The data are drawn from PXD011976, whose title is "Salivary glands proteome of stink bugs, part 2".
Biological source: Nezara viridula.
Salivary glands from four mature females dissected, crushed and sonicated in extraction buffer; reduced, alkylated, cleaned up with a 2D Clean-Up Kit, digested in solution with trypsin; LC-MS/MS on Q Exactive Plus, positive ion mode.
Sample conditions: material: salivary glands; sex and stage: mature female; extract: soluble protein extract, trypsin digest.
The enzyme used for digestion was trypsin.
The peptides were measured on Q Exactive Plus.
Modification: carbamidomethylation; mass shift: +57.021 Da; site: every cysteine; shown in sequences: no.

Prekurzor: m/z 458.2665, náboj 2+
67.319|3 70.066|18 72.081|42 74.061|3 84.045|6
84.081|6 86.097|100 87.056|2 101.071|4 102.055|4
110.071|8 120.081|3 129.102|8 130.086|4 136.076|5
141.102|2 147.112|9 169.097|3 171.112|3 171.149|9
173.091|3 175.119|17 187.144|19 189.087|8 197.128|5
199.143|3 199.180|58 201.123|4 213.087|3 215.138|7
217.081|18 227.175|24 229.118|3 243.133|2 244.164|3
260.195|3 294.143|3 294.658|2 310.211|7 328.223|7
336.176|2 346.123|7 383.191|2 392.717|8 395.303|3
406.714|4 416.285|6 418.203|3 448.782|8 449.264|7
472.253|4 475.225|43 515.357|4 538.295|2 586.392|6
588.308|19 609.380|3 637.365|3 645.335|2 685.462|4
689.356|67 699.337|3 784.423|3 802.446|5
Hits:
1) LLTIGQDR 0.99
Modifications: none
Precursor error: -0.1 ppm
Matched intensity: 63%
Bond coverage: 6 of 7
Protein: FYVE-type domain-containing protein (NEZAVI_LOCUS6005, A0A9P0MD72)
Residues: 389-396
Observed mass: 914.518 Da
Order not shown by the fragments: Q6-D7
Ion assignments:
m/z 74.061: imm(T)
m/z 84.045: imm(Q-NH3)
m/z 86.097: imm(L/I)
m/z 101.071: imm(Q)
m/z 171.112: internal IG
m/z 175.119: y1
m/z 187.144: internal LT-CO
m/z 197.128: internal LT-H2O
m/z 199.180: a2
m/z 215.138: internal LT
m/z 227.175: b2
m/z 294.658: y5++
m/z 310.211: b3-H2O
m/z 328.223: b3
m/z 336.176: y6-H2O++
m/z 392.717: y7-H2O++
m/z 418.203: y3
m/z 449.264: precursor-H2O++
m/z 475.225: y4
m/z 588.308: y5
m/z 689.356: y6
m/z 784.423: y7-H2O
m/z 802.446: y7